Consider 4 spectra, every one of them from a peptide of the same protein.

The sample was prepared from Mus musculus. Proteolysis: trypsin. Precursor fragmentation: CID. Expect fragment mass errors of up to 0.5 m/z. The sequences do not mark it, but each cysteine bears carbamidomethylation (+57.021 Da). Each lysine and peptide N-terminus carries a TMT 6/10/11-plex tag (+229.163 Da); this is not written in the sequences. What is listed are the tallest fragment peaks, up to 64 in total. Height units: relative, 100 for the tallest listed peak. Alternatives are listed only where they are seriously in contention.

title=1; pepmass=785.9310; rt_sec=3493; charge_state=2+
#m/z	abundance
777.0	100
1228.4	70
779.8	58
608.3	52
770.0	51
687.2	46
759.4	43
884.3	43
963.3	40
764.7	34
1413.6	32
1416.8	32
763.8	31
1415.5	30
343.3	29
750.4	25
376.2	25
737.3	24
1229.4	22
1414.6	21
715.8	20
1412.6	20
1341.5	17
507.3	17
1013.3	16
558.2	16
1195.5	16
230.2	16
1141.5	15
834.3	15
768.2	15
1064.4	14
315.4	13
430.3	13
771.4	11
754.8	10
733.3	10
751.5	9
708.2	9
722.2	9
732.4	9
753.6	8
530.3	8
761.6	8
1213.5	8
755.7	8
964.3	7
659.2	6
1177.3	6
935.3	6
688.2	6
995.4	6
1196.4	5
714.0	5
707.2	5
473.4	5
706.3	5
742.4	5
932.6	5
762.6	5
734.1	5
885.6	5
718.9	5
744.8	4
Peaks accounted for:
precursor-18^2 777.0
y8 1228.4
y3 608.3
b4 687.2
y5 884.3
b6 963.3
b1 343.3
y1 376.2
y4 737.3
y8+i 1229.4
y2 or y6^2 507.3
y6 1013.3
b3 558.2
b8 1195.5
y7 1141.5
b5 834.3
b7 1064.4
a1 315.4
b2 430.3
a3 530.3
b6+i 964.3
a4 659.2
b8-18 1177.3
a6 935.3
b4+i 688.2
y6-18 995.4
b8+i 1196.4
Best candidate: ISQEFETMK
Match probability: 99%
Lower-ranked matches: none in contention

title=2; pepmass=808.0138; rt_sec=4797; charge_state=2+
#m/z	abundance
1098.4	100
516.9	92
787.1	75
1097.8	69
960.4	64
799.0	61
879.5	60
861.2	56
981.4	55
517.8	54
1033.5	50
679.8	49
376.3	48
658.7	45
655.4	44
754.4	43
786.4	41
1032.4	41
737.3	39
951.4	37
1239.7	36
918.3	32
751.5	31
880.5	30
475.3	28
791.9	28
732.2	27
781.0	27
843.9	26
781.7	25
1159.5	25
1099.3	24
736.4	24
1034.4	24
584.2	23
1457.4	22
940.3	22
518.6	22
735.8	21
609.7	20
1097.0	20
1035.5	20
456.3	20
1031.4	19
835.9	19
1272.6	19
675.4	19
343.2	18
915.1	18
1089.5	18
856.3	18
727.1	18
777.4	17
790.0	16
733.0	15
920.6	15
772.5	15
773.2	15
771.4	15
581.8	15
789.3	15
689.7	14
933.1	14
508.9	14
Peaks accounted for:
y7 960.4
precursor-18^2 799.0
y1 376.3
b4 655.4
b5 754.4
b10 1239.7
y2 475.3
b5-18 736.4
b2 456.3
y10 1272.6
y4 675.4
b1 343.2
Best candidate: LIQAVGESLVK
Match probability: 99%
Lower-ranked matches: none in contention

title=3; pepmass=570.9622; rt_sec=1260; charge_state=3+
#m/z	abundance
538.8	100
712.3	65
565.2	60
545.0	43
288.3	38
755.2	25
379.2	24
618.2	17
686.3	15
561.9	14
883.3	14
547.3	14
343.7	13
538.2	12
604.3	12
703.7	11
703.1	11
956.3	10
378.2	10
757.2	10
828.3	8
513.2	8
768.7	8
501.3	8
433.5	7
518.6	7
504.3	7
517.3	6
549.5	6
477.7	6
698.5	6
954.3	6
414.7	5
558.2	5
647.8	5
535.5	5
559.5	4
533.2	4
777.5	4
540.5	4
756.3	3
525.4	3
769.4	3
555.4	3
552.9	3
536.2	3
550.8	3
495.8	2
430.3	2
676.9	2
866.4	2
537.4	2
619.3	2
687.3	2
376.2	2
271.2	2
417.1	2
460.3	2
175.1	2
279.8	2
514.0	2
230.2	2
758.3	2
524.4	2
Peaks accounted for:
b12^2 712.3
precursor-18^3 565.2
y2 288.3
y6 755.2
b6^2 or y10-18^3 379.2
y5 618.2
b5 686.3
y7 883.3
b9^2 547.3
b5^2 343.7
b9-18^2 538.2
b10^2 604.3
b12-18^2 703.1
b8 956.3
y6^2 378.2
b6 757.2
b7 828.3
y9^2 513.2
b13^2 768.7
b3 501.3
y8^2 477.7
y8 954.3
b7^2 414.7
b4 558.2
b11^2 647.8
y6+i 756.3
y13^2 676.9
y5+i 619.3
b5+i 687.3
y3 417.1
b6+i 758.3
Best candidate: EAAGQAAQHNSELR
Match probability: 99%
Lower-ranked matches: none in contention

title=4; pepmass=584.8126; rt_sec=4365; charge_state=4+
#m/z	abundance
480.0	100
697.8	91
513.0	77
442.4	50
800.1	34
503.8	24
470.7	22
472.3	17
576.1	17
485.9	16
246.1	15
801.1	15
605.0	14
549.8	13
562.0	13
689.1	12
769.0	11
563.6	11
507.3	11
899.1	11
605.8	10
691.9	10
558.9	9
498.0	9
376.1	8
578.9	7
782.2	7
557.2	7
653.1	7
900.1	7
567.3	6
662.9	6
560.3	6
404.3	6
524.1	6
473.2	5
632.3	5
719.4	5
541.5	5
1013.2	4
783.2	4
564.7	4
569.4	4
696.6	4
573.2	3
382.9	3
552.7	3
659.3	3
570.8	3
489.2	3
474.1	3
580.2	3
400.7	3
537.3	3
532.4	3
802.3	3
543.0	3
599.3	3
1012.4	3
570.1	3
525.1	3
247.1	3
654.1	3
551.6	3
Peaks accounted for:
b8^3 480.0
b13^3 697.8
b9^3 513.0
b7^3 442.4
y6 800.1
y2 246.1
y6+i 801.1
b11^3 605.0
b10^3 562.0
b9^2 769.0
y9^2 563.6
y7 899.1
y8-17^2 or y8-18^2 498.0
y6-18 782.2
y5 653.1
y7+i 900.1
b7^2 662.9
y4 524.1
y10^2 632.3
b8^2 719.4
y11^2 696.6
y8 1012.4
y4+i 525.1
y5+i 654.1
Best candidate: VKEEEHNLVFEYDAR
Match probability: 99%
Lower-ranked matches: none in contention

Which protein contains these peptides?
GRIP and coiled-coil domain-containing protein 2 (Gcc2, Q8CHG3).